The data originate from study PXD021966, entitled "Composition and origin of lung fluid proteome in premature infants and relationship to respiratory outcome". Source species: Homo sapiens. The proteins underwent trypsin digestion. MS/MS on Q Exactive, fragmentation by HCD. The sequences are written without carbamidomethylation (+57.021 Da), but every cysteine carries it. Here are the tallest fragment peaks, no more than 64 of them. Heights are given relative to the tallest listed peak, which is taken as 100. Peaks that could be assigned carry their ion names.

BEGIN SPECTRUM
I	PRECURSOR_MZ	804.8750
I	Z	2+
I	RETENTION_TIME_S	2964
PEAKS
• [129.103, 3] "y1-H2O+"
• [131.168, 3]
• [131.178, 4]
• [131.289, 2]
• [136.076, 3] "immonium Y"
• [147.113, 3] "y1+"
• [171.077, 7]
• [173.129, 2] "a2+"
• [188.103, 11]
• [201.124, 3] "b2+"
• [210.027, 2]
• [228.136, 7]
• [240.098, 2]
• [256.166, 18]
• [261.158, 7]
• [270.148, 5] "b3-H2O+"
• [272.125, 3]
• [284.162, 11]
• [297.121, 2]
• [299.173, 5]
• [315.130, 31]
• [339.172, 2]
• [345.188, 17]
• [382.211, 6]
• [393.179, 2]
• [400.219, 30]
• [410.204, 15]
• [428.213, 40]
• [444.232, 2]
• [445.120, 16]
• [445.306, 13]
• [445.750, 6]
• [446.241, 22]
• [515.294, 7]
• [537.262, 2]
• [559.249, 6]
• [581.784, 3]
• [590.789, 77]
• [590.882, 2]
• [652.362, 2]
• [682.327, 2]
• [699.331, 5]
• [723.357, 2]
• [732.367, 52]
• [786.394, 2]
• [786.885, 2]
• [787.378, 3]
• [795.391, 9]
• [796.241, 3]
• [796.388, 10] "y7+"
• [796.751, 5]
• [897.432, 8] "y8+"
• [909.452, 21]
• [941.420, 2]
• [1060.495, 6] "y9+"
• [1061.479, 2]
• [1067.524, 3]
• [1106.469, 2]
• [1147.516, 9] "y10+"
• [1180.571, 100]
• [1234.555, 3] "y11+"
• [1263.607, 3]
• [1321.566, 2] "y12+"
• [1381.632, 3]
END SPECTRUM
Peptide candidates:
1. ISSSSSYTNYADSVK (highly likely)
Modified residues: none
Formula: C68H105N17O28
Theoretical neutral mass: 1607.7315 Da
Explained intensity: 8%
Backbone bonds with an ion: 8 of 14
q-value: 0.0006
Source protein: Immunoglobulin heavy variable 3-11 (IGHV3-11, P01762)
Measured neutral mass: 1607.735 Da
Stretches of unproven order: I1-S2, N9-V14